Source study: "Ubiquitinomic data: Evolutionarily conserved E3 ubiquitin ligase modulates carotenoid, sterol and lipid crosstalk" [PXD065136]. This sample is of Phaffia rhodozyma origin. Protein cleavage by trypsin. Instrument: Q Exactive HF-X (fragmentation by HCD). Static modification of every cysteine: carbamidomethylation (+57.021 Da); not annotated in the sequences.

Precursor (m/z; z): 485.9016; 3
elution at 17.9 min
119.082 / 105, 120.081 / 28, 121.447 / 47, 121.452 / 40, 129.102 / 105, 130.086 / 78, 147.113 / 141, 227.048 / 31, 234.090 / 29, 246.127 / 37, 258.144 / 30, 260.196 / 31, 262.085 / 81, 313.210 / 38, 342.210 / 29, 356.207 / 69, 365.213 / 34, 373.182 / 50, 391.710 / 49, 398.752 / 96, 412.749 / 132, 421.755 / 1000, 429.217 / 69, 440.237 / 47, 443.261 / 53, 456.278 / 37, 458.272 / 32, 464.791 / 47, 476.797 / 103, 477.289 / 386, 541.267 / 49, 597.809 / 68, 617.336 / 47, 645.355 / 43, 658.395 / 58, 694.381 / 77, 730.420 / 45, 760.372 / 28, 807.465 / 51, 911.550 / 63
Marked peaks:
147.113	y1+ +K
443.261	y4+ +PAQ
645.355	y6+ +TT
391.710	y7++ +H
440.237	y8++ +P
541.267	y10++ +DS
597.809	y11++ +L
262.085	b2+ +TC
129.102	y1-H2O+
130.086	y1-NH3+
258.144	y2-NH3+
234.090	a2+
Best hit: TCLDSPHTTPAQK
Confidence: 99%
Theoretical neutral mass: 1454.6824 Da | Precursor mass error: +0.4 ppm | Bond coverage: 7 of 12 | Protein: RNA-binding protein (Contains RRM and Pumilio-like repeats) (A0A0F7SHD9) | Residues: 903-915 | Taxon: Phaffia rhodozyma | Precursor neutral mass: 1454.683 Da | Stretches of unproven order: T1-C2, D4-S5, P10-Q12